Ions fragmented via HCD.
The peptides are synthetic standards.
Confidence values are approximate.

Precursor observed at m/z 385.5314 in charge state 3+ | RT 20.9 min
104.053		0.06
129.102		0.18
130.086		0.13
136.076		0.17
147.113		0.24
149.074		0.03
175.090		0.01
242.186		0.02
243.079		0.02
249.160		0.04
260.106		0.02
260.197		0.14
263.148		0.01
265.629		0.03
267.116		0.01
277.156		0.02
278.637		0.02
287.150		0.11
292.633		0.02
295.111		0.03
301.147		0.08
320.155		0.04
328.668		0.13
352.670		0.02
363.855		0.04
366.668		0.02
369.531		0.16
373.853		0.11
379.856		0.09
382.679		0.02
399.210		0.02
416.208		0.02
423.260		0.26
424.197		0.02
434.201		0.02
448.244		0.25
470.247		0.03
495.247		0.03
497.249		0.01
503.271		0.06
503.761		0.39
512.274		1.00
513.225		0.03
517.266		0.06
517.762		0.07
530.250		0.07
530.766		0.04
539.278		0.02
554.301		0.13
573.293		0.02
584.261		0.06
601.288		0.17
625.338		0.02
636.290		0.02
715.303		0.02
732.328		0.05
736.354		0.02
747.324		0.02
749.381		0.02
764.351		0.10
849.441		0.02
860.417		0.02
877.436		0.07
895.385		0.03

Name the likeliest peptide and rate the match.
MQRNAMYLK (confidence 0.99)

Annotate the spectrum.
Imm-M at 104.053; y1-H2O at 129.102; y1-NH3 at 130.086; Imm-Y at 136.076; y1 at 147.113; y2-H2O at 242.186; b2-NH3 at 243.079; internal YL-CO at 249.160; b2 at 260.106; y2 at 260.197; b4++ at 265.629; internal MY-CO at 267.116; internal YL at 277.156; b5-NH3++ at 292.633; internal MY at 295.111; b5++ at 301.147; b6++ at 366.668; prec-NH3+++ at 379.856; internal QRN at 399.210; b3 at 416.208; y3 at 423.260; y7++ at 448.244; internal QRNA at 470.247; y8-NH3++ at 503.761; y8++ at 512.274; b4-NH3 at 513.225; b4 at 530.250; y4 at 554.301; a5 at 573.293; b5-NH3 at 584.261; b5 at 601.288; y5 at 625.338; b6-NH3 at 715.303; b6 at 732.328; b7 at 895.385

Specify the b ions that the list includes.
b2, b3, b4, b5, b6 and b7.

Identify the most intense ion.
Peak m/z 512.274 -> y8++: the last 8 residues (QRNAMYLK), charge 2+.